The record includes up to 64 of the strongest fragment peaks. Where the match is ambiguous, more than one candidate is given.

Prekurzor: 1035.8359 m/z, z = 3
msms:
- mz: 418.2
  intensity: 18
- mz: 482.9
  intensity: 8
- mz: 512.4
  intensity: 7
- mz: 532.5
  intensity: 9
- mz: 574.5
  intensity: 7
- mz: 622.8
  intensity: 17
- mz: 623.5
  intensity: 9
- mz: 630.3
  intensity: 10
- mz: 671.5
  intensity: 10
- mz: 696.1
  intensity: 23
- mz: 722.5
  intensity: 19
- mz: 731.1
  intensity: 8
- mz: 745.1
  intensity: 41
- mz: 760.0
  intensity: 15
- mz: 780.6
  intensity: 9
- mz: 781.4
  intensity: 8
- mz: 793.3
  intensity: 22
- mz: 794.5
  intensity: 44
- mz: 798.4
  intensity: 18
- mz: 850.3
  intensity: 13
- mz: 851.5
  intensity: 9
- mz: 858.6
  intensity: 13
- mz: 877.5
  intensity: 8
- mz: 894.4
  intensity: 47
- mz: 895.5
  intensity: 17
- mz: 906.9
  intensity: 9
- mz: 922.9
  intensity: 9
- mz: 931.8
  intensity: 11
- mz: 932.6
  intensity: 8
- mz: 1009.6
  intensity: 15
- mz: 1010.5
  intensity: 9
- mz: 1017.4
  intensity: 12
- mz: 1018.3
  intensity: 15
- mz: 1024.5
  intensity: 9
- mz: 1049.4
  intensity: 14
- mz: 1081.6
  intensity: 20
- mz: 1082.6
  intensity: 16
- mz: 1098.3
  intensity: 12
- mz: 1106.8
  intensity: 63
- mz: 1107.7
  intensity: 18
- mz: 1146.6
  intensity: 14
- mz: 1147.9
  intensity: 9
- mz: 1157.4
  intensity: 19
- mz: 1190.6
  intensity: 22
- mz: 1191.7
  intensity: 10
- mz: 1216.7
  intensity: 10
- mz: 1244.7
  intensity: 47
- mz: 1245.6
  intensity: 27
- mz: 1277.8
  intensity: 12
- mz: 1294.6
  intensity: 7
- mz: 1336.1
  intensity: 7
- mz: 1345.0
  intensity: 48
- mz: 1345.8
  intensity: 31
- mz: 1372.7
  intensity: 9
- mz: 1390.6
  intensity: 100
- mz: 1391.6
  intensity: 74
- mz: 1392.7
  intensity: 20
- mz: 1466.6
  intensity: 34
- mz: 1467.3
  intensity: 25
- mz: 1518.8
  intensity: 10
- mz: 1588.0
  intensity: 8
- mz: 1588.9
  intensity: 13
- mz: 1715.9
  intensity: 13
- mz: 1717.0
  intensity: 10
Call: RGVYHNAPSVYPFVKPFHDTPYDQDR, very high
Modified residues: none
Chemical formula: C143H201N39O40
Calculated mass: 3104.4893 Da
Error: -1.1 ppm
Share of listed intensity explained: 68%
Bonds covered: 14 of 25
Protein match: Uncharacterized protein (Tb11.01.1600, Q383U6)
Taxon: Trypanosoma brucei
Order not shown by the fragments: R1-A7, P8-V10, P21-D23, Q24-D25
Fragment annotation: 418.2 = y3, 622.8 = b11^2+, 671.5 = b12^2+, 696.1 = y11^2+ or y5, 745.1 = b13^2+, 760.0 = y12^2+, 793.3 = y6, 794.5 = b14^2+, 798.4 = b7, 858.6 = b15^2+ or b22^3+, 894.4 = y7, 906.9 = b16^2+, 931.8 = y15^2+ or y23^3+, 1009.6 = y8, 1010.5 = y8 13C, 1049.4 = b18^2+, 1081.6 = b10, 1082.6 = b10 13C, 1106.8 = b19^2+, 1146.6 = y9, 1157.4 = b20^2+, 1244.7 = b11, 1245.6 = b11 13C, 1345.0 = b23^2+, 1372.7 = y11-H2O, 1390.6 = y11, 1391.6 = y11 13C, 1466.6 = b25^2+, 1518.8 = y12, 1588.0 = b14, 1715.9 = b15, 1717.0 = b15 13C

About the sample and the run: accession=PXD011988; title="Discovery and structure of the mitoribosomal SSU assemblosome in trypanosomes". The sample analysed here came from Trypanosoma brucei brucei TREU927. Sample conditions: strain: TREU927; material: affinity-purified mitoribosomal small subunit assembly intermediate. Proteins were subjected to digestion with trypsin. Acquisition instrument: LTQ Orbitrap Elite. Fragment tolerance: 0.5 m/z.